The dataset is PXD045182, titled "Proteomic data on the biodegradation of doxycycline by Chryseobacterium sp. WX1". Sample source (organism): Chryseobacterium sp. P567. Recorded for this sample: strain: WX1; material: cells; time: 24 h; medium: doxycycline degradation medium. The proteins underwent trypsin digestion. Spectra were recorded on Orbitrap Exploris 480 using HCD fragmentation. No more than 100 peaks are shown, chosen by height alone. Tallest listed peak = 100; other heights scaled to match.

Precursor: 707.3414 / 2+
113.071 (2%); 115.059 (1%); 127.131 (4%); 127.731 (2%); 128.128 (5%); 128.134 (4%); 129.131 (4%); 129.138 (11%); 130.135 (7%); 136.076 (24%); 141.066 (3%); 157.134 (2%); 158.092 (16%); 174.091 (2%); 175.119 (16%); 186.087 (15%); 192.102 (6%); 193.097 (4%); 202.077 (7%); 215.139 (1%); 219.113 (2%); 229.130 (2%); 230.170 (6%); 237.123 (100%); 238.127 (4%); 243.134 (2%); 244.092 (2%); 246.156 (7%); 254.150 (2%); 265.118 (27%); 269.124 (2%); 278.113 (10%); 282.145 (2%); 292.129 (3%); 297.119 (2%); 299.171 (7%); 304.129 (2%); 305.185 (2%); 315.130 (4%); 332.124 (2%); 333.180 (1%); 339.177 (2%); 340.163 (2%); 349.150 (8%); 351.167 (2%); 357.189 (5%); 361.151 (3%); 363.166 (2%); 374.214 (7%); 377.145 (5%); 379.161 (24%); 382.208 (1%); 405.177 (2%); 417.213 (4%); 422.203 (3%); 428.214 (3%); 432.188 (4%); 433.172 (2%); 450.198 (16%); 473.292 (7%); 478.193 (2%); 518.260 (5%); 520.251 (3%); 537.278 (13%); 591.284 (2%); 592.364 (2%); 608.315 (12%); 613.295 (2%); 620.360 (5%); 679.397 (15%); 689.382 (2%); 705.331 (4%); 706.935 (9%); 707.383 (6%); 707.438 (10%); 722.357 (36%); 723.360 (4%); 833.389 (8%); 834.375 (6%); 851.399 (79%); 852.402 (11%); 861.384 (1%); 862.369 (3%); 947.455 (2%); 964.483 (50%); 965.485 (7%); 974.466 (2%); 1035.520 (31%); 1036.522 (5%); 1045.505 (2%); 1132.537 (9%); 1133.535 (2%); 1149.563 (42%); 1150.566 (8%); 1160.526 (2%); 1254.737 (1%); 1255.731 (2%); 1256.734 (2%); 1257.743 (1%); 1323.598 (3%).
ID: TYNAIENAYQAR
P(correct): 0.99
Theoretical neutral mass: 1412.6684 Da
Share of listed intensity explained: 83%
Cleavages seen: 10 of 11
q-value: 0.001
Measured neutral mass: 1412.668 Da
Assignments:
127.131 tag reporter
128.128 tag reporter
128.134 tag reporter
129.131 tag reporter
129.138 tag reporter
130.135 tag reporter
136.076 imm. Y
158.092 y(1)-NH3
175.119 y(1)
186.087 NA internal
215.139 IE-CO internal
229.130 y(2)-NH3
237.123 a(2)
238.127 a(2) isotope
243.134 IE internal
244.092 EN internal
246.156 y(2)
265.118 b(2)
278.113 YN internal
292.129 YQ internal
297.119 ENA-H2O internal
299.171 NAI internal
315.130 ENA internal
349.150 YNA internal
351.167 a(3)
357.189 y(3)-NH3
361.151 b(3)-H2O
363.166 AYQ internal
374.214 y(3)
379.161 b(3)
422.203 a(4)
428.214 NAIE internal
432.188 b(4)-H2O
433.172 b(4)-NH3
450.198 b(4)
478.193 ENAY internal
518.260 y(9) 2+
520.251 y(4)-NH3
537.278 y(4)
591.284 y(5)-NH3
608.315 y(5)
705.331 y(6)-NH3
722.357 y(6)
723.360 y(6) isotope
833.389 y(7)-H2O
834.375 y(7)-NH3
851.399 y(7)
852.402 y(7) isotope
947.455 y(8)-NH3
964.483 y(8)
965.485 y(8) isotope
1035.520 y(9)
1036.522 y(9) isotope
1132.537 y(10)-NH3
1133.535 y(10)-NH3 isotope
1149.563 y(10)
1150.566 y(10) isotope